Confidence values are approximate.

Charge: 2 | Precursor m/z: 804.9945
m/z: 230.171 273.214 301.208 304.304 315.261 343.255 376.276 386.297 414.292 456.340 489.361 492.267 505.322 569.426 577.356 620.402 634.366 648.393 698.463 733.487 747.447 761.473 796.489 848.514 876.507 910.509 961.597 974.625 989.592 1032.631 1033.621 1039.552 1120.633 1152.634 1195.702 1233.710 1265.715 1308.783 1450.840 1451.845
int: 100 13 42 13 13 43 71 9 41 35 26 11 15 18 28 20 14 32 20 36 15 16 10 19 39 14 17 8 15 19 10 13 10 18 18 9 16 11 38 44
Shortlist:
- (tmt)-AIYAIDLMLK(tmt)	0.99
Modified residues: a TMT 6/10/11-plex tag on the N-terminus and a TMT 6/10/11-plex tag on K10 | Molecular formula: C70[13C]8H131N13[15N]2O18S | Precursor error: +1.1 ppm | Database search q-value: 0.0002 | Precursor neutral mass: 1607.974 Da
Annotation: 230.171 tag ion; 376.276 y1; 301.208 b1; 414.292 b2; 876.507 b6; 733.487 y4; 648.393 b4; 577.356 b3; 489.361 y2; 620.402 y3; 1032.631 y7; 848.514 y5; 1195.702 y8; 961.597 y6; 761.473 b5; 989.592 b7; 273.214 a1; 1308.783 y9; 1120.633 b8; 796.489 precursor-17^2; 386.297 a2; 1233.710 b9
Likely interfering peptide: (tmt)-LLLEYLEEK(tmt) (2+), giving 456.340 b2; 505.322 y2; 569.426 b3; 634.366 y3; 698.463 b4; 747.447 y4; 910.509 y5; 1039.552 y6; 1152.634 y7; 1265.715 y8

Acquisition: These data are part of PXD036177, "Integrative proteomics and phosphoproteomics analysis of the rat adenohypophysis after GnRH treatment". This one is from Rattus norvegicus. Sample conditions: material: adenohypophysis; multiplexed conditions: negative control and GnRH (gonadorelin) treated. Protease for the digest: trypsin. The spectra come from Q Exactive HF, and fragmentation was by HCD.